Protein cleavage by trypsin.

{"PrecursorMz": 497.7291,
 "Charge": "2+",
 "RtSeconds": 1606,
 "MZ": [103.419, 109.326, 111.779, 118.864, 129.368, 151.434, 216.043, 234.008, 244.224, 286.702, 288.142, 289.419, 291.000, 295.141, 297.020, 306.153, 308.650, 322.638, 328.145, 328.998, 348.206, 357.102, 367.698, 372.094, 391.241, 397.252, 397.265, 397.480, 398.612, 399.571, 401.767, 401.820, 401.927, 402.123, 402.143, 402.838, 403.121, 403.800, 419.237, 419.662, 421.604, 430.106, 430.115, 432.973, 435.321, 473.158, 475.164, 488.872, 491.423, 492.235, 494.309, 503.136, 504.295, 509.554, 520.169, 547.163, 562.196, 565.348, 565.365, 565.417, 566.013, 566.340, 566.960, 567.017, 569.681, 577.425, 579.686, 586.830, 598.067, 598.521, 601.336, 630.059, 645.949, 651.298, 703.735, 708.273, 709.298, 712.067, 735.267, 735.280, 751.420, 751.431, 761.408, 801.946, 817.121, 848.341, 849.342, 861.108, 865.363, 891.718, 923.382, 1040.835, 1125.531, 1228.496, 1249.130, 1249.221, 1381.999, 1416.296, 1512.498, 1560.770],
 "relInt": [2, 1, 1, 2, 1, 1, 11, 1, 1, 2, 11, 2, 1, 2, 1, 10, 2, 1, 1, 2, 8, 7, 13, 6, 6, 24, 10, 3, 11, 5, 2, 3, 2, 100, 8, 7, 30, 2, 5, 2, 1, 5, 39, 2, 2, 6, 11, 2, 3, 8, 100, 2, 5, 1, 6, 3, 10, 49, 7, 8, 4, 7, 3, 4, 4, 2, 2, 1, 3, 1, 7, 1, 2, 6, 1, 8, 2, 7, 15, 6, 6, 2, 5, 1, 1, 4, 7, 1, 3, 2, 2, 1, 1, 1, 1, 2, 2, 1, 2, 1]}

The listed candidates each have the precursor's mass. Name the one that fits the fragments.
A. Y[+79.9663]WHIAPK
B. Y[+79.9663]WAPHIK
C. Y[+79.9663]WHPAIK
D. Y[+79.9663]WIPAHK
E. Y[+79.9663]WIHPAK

The answer is B. Number of matched b and y ions: 4 for A, 7 for B, 5 for C, 4 for D and 4 for E.

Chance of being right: 90%
Fragment assignments: a2 = 402.12, y4 = 494.31, y5 = 565.35, b2 = 430.12, y3 = 397.25, b5 = 735.27, y6-NH3²⁺ = 367.70, a1 = 216.04, internal-APH = 306.15, internal-WAPH = 492.24, a3 = 473.16, y6 = 751.42, internal-APHI = 419.24, b6 = 848.34